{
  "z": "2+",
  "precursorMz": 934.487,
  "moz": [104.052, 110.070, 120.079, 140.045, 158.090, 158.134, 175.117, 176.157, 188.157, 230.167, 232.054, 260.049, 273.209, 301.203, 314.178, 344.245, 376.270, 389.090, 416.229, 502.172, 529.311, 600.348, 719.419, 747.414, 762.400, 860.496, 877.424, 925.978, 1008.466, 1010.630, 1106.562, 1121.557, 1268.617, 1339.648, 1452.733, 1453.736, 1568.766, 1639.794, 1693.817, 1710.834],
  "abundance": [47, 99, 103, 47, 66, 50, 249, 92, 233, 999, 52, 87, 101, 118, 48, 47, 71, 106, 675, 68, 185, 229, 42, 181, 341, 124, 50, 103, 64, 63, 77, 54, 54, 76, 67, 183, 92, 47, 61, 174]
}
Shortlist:
1. (tmt)-ADIAFLMDSSGSIGVR [almost certain, 99%]
Mods: a TMT 6/10/11-plex tag on the N-terminus
Elemental formula: C78[13C]4H135N20[15N]O26S
Calculated mass: 1866.9712 Da
Backbone bonds with an ion: 9 of 15
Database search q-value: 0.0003
Precursor neutral mass: 1866.959 Da
Order not fixed by the main ion series: S9-V15
Identified fragments:
104.052 → imm M
120.079 → imm F
158.090 → y1-NH3
175.117 → y1
230.167 → cleaved tag
273.209 → a1
301.203 → b1
314.178 → y3-NH3
416.229 → b2
529.311 → b3
600.348 → b4
719.419 → a5
747.414 → b5
762.400 → y8
860.496 → b6
877.424 → y9
1008.466 → y10
1106.562 → b8
1121.557 → y11
1268.617 → y12
1339.648 → y13
1452.733 → y14

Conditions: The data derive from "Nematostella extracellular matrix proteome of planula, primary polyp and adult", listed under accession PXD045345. Sample source (organism): Nematostella vectensis. Digestion enzyme: trypsin. Data were collected on Q Exactive.